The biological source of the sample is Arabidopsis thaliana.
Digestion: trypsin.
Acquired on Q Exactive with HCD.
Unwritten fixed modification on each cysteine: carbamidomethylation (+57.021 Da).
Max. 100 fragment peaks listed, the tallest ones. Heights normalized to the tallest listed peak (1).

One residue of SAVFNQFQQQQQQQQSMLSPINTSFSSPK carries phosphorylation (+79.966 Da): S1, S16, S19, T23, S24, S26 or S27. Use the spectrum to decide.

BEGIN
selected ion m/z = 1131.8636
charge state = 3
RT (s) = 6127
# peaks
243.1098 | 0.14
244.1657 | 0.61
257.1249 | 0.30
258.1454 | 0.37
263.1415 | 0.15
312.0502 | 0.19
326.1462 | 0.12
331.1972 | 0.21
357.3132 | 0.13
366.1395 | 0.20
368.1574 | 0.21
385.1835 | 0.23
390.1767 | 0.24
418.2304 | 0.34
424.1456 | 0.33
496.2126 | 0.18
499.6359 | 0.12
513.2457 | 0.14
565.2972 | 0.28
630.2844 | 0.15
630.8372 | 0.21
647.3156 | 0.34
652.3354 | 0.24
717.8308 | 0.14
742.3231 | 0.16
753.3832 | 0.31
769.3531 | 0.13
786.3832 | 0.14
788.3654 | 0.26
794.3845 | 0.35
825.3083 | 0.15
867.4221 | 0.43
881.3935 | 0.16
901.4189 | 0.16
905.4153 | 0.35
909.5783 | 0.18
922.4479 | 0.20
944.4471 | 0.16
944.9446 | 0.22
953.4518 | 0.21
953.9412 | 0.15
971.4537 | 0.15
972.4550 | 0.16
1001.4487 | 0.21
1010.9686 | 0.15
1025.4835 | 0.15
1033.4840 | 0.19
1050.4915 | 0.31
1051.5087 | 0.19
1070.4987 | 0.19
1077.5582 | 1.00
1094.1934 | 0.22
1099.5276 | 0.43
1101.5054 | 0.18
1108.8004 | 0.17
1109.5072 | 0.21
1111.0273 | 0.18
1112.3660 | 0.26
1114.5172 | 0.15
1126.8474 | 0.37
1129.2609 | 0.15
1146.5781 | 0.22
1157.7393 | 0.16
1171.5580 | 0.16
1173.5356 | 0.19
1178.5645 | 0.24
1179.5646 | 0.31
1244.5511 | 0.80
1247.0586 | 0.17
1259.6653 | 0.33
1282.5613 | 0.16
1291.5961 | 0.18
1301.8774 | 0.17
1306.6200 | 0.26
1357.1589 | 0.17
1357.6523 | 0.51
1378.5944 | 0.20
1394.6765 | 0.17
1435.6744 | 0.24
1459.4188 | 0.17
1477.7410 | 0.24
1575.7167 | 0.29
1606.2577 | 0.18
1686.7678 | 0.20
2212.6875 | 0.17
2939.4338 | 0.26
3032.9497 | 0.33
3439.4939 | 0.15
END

The site is S19, that is, SAVFNQFQQQQQQQQSMLS(+79.97)PINTSFSSPK. Compatible with y11 at 1244.5511 and y12 at 1357.6523: S19. Not compatible: S16. On the basis of y7 at 753.3832 and y10 at 1077.5582, the site that fits is S19, not T23. With the modification on S19 there is a fit to y6 at 652.3354, y7 at 753.3832 and y10 at 1077.5582; with it on S24 there is not.

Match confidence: 99%
Interpreted peaks: 243.1098 (int NQ) | 244.1657 (y2) | 257.1249 (int QQ) | 258.1454 (b3) | 331.1972 (y3) | 385.1835 (int QQQ) | 390.1767 (int FNQ) | 418.2304 (y4) | 513.2457 (int QQQQ) | 565.2972 (y5) | 630.2844 (b6-NH3) | 647.3156 (b6) | 652.3354 (y6) | 753.3832 (y7) | 788.3654 (y14 2+) | 794.3845 (b7) | 867.4221 (y8) | 905.4153 (b8-NH3) | 922.4479 (b8) | 971.4537 (y17-H2O 2+) | 1033.4840 (b9-NH3) | 1050.4915 (b9) | 1077.5582 (y10) | 1146.5781 (y11-H3PO4) | 1178.5645 (b10) | 1179.5646 (b10 iso1) | 1244.5511 (y11) | 1259.6653 (y12-H3PO4) | 1291.5961 (y22-H2O 2+) | 1306.6200 (b11) | 1357.6523 (y12) | 1477.7410 (y14-H3PO4) | 1575.7167 (y14) | 1686.7678 (y15-NH3)